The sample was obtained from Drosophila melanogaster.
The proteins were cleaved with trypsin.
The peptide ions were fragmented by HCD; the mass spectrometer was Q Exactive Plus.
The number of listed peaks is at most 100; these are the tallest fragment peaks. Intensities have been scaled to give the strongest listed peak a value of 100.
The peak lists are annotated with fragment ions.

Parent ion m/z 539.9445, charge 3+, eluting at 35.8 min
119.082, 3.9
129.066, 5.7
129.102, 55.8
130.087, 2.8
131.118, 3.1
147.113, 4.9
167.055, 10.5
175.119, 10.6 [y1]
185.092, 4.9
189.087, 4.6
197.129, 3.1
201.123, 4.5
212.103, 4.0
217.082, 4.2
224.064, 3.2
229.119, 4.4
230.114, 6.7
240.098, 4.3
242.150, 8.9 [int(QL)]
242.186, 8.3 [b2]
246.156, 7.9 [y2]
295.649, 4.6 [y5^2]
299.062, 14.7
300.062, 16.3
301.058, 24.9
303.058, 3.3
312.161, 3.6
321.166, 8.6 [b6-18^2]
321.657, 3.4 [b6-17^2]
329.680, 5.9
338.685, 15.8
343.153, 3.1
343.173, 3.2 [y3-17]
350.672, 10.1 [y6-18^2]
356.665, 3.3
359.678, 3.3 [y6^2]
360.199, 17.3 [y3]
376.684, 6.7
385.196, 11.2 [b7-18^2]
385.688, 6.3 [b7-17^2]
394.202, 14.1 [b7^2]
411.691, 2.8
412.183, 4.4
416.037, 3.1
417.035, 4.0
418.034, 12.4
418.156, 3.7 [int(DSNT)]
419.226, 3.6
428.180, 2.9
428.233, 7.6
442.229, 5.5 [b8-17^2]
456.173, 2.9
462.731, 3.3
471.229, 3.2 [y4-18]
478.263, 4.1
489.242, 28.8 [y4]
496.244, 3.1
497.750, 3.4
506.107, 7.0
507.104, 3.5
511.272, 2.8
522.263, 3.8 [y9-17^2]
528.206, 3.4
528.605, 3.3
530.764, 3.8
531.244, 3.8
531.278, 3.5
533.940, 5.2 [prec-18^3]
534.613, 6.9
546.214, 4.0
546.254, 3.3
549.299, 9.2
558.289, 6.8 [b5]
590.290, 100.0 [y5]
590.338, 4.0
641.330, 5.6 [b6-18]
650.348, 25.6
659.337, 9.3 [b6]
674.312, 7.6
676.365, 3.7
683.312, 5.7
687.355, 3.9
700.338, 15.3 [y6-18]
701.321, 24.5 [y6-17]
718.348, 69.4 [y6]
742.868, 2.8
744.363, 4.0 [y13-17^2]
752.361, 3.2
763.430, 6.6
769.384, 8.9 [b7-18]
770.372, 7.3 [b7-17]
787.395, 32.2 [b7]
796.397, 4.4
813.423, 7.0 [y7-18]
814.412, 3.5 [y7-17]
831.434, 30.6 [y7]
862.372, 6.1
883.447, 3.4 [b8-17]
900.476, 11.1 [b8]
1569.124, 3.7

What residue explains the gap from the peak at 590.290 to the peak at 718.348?
The observed gap, 128.058, agrees with the residue mass of glutamine (Q), 128.059.

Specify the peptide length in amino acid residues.
It contains 14 residues.

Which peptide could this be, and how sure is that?
IKDSNTQLQTENAR
Conf.: high, 98%
Probable second peptide in the scan: QTKEQNQLTATTTR, charge 3, m/z 540.62; its peaks: b2 at 230.114, y4 at 478.263, y5 at 549.299, y6 at 650.348, y7 at 763.430